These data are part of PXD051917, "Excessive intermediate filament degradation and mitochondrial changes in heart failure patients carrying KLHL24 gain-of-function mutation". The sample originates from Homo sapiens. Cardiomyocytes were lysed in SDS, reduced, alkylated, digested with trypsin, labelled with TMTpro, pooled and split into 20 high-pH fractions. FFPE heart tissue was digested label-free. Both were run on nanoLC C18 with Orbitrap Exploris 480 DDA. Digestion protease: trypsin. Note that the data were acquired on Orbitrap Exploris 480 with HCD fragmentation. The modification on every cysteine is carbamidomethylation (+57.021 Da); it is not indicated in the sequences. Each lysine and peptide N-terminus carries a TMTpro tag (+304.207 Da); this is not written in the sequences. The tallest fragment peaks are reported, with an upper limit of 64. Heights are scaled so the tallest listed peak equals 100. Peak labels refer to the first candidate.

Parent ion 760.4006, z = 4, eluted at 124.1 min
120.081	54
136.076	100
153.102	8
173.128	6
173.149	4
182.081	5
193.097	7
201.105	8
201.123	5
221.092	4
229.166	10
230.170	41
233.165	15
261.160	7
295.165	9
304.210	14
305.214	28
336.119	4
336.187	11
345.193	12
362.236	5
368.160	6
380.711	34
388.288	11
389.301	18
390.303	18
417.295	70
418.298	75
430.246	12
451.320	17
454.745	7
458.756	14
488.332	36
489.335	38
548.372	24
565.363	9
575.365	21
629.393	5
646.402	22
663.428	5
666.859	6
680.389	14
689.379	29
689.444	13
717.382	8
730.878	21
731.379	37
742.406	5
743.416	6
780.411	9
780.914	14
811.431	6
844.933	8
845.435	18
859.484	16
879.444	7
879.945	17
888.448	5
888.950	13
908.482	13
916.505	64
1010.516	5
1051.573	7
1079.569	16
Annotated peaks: 451.320 [y1], 565.363 [y2], 680.389 [y3], 811.431 [y4], 908.482 [y5], 454.745 [y5++], 418.298 [b1], 730.878 [b10++], 780.411 [b11++], 844.933 [b12++], 888.448 [b13++], 666.859 [y9-H2O++], 731.379 [y10-H2O++], 780.914 [y11-H2O++], 845.435 [y12-H2O++], 879.444 [b13-H2O++], 390.303 [a1], 368.160 [int YFG], 120.081 [F immonium], 136.076 [Y immonium], 305.214 [tag ion]
Candidate peptides:
1. IREYFGGFGEVESIELPMDNK: 0.99
Precursor error: +0.6 ppm
Explained intensity: 41%
From protein: Heterogeneous nuclear ribonucleoprotein D0 (HNRNPD, Q14103)
Organism: Homo sapiens
Observed mass: 3037.573 Da